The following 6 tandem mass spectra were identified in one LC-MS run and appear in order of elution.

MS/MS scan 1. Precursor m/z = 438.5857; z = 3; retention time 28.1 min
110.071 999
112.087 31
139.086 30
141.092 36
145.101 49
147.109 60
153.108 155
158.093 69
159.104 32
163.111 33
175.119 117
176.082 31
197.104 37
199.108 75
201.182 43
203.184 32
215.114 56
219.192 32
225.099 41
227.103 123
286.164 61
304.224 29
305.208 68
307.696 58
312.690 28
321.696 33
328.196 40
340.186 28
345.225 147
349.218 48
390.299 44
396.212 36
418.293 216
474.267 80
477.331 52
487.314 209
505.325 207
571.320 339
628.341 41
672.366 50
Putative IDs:
* (itraq8)-LSHTPELGR - high
Assignments:
- 175.119: y1 +R
- 345.225: y3 +LG
- 474.267: y4 +E
- 571.320: y5 +P
- 286.164: y5²⁺
- 672.366: y6 +T
- 418.293: b1 +(itraq8)-L
- 505.325: b2 +S
- 321.696: b3²⁺ +H
- 158.093: y1-NH3
- 215.114: y2-NH3
- 328.196: y3-NH3
- 396.212: y7-H2O²⁺
- 487.314: b2-H2O
- 312.690: b3-H2O²⁺
- 390.299: a1
- 477.331: a2
- 197.104: internal SH-CO
- 199.108: internal TP
- 225.099: internal SH
- 227.103: internal PE
- 340.186: internal PEL
- 110.071: Imm-H
- 112.087: Imm-R-NH3

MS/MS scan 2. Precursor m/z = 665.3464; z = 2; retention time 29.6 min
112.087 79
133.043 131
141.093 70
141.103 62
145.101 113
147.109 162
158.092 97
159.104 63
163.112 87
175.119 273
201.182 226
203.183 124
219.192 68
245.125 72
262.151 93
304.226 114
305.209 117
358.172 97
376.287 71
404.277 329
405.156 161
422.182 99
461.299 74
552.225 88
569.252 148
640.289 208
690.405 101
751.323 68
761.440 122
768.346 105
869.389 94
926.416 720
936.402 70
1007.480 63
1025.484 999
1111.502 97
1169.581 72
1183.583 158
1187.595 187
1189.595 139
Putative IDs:
* (itraq8)-VGTQAFC(cam)SR - high
Assignments:
- 175.119: y1 +R
- 262.151: y2 +S
- 422.182: y3 +C(cam)
- 569.252: y4 +F
- 640.289: y5 +A
- 768.346: y6 +Q
- 869.389: y7 +T
- 926.416: y8 +G
- 404.277: b1 +(itraq8)-V
- 461.299: b2 +G
- 690.405: b4 +TQ
- 761.440: b5 +A
- 158.092: y1-NH3
- 245.125: y2-NH3
- 405.156: y3-NH3
- 552.225: y4-NH3
- 751.323: y6-NH3
- 376.287: a1
- 358.172: internal GTQA
- 112.087: Imm-R-NH3
- 133.043: Imm-C(cam)

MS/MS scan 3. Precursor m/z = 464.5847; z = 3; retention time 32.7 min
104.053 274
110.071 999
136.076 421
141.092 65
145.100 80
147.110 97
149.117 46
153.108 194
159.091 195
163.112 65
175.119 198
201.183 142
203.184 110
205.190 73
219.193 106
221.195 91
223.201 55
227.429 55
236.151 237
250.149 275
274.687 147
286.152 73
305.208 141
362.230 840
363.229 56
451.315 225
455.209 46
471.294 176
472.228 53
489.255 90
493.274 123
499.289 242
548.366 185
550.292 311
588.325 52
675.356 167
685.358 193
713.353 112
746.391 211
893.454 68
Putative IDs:
* (itraq8)-GHFASVWQR - high
Assignments:
- 175.119: y1 +R
- 489.255: y3 +WQ
- 588.325: y4 +V
- 675.356: y5 +S
- 746.391: y6 +A
- 893.454: y7 +F
- 362.230: b1 +(itraq8)-G
- 499.289: b2 +H
- 250.149: b2²⁺
- 286.152: y2-NH3
- 472.228: y3-NH3
- 471.294: a2
- 110.071: Imm-H
- 159.091: Imm-W

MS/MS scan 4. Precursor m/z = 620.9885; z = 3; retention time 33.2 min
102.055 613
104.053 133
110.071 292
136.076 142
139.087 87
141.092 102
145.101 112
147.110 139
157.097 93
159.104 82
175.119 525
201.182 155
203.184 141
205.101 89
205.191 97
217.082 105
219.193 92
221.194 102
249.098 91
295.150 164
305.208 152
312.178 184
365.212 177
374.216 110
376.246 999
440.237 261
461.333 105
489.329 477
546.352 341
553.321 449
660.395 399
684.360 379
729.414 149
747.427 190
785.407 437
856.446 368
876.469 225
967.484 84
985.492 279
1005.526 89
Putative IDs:
* (itraq8)-ALGNSEEATMLQHR - high
Assignments:
- 175.119: y1 +R
- 312.178: y2 +H
- 440.237: y3 +Q
- 553.321: y4 +L
- 684.360: y5 +M
- 785.407: y6 +T
- 856.446: y7 +A
- 985.492: y8 +E
- 376.246: b1 +(itraq8)-A
- 489.329: b2 +L
- 546.352: b3 +G
- 660.395: b4 +N
- 747.427: b5 +S
- 876.469: b6 +E
- 1005.526: b7 +E
- 295.150: y2-NH3
- 967.484: y8-H2O
- 729.414: b5-H2O
- 461.333: a2
- 217.082: internal SE
- 102.055: Imm-E
- 104.053: Imm-M
- 110.071: Imm-H

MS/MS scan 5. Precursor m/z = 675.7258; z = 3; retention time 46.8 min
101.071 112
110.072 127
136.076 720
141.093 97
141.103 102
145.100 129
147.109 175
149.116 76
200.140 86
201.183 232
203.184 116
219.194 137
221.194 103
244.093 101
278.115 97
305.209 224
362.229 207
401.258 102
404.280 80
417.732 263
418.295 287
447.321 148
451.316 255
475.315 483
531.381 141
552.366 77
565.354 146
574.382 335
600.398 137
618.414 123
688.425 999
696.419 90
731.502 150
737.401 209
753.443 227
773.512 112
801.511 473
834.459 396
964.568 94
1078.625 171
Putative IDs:
* (itraq8)-GLVNLYNLPGDNK(itraq8) - high
Assignments:
- 451.316: y1 +K(itraq8)
- 565.354: y2 +N
- 737.401: y4 +GD
- 834.459: y5 +P
- 417.732: y5²⁺
- 362.229: b1 +(itraq8)-G
- 475.315: b2 +L
- 574.382: b3 +V
- 688.425: b4 +N
- 801.511: b5 +L
- 964.568: b6 +Y
- 1078.625: b7 +N
- 447.321: a2
- 773.512: a5
- 136.076: Imm-Y
- 305.209: tag ion

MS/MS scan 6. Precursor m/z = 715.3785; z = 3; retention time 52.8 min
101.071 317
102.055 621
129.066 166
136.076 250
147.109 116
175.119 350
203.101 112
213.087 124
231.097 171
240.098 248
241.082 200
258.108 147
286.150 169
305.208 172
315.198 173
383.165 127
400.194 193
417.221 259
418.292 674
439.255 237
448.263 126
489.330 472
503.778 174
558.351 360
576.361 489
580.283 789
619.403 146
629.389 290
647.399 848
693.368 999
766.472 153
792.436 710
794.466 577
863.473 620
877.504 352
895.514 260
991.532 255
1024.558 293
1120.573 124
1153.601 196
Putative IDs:
* (itraq8)-LASAFTEEQAVLYNQR - high
Assignments:
- 175.119: y1 +R
- 417.221: y3 +NQ
- 580.283: y4 +Y
- 693.368: y5 +L
- 792.436: y6 +V
- 863.473: y7 +A
- 991.532: y8 +Q
- 1120.573: y9 +E
- 418.292: b1 +(itraq8)-L
- 489.330: b2 +A
- 576.361: b3 +S
- 647.399: b4 +A
- 794.466: b5 +F
- 895.514: b6 +T
- 1024.558: b7 +E
- 1153.601: b8 +E
- 286.150: y2-NH3
- 400.194: y3-NH3
- 558.351: b3-H2O
- 629.389: b4-H2O
- 877.504: b6-H2O
- 619.403: a4
- 766.472: a5
- 203.101: internal TE-CO
- 213.087: internal TE-H2O
- 231.097: internal TE
- 240.098: internal EQ-H2O
- 258.108: internal EQ
- 101.071: Imm-Q
- 102.055: Imm-E
- 136.076: Imm-Y

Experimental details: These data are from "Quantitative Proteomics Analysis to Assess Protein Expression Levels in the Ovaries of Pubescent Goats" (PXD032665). This sample is of Capra hircus origin. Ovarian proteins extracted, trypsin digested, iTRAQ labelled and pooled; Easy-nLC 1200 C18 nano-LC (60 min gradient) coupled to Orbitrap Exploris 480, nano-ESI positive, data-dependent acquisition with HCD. Conditions of this sample: strain: Anhui white goat; material: ovary; itraq mix: prepubertal and pubertal ovaries. Proteolysis was carried out with trypsin.